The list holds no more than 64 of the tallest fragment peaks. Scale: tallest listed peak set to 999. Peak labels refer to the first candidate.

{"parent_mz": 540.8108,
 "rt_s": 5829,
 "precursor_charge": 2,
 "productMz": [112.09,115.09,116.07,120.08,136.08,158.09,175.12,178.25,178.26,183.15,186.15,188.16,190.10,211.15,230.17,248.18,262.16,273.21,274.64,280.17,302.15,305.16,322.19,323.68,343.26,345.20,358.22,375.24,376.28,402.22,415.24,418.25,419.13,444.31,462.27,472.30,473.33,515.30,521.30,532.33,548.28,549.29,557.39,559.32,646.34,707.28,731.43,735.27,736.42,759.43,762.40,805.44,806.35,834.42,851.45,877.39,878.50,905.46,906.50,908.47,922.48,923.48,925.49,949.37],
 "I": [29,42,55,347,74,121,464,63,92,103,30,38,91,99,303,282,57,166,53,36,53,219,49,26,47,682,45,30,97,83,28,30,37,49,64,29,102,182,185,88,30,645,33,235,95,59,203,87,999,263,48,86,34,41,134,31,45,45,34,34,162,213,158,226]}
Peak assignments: y1 +R 175.12 | y2 +F 322.19 | y4 +PL 532.33 | y6 +GF 736.42 | b1 +(tmt)-N(deam) 345.20 | b2 +G 402.22 | b3 +F 549.29 | b4 +P 646.34 | b5 +L 759.43 | b6 +F 906.50 | y1-NH3 158.09 | y2-NH3 305.16 | y3-NH3 418.25 | y4-NH3 515.30 | a3 521.30 | a5 731.43 | a6 878.50 | internal-PL-CO 183.15 | internal-PL 211.15 | internal-GFP 302.15 | internal-FPL 358.22 | internal-GFPL 415.24 | imm R-NH3 112.09 | imm F 120.08 | whole tag 230.17
Best hit: (tmt)-N(deam)GFPLFR
Confidence: almost certain
Modified residues: a TMT 6/10/11-plex tag on the N-terminus and deamidation on N1
Calculated monoisotopic mass: 1079.5967 Da
Error: +9.6 ppm
Backbone bonds with an ion: 6 of 6
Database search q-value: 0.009
Source protein: Phosphatidylglycerol--prolipoprotein diacylglyceryl transferase (lgt, B8FP79)
Protein positions: 112-118
Observed mass: 1079.607 Da
Order not fixed by the main ion series: none

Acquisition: Organism(s): Desulfitobacterium hafniense DCB-2. Experimental condition: strain: DCB-2; material: cells; extract: OFF-Gel peptide fraction; fraction: 06. Cleaved with trypsin. MS/MS on Orbitrap Fusion Lumos, fragmentation by HCD.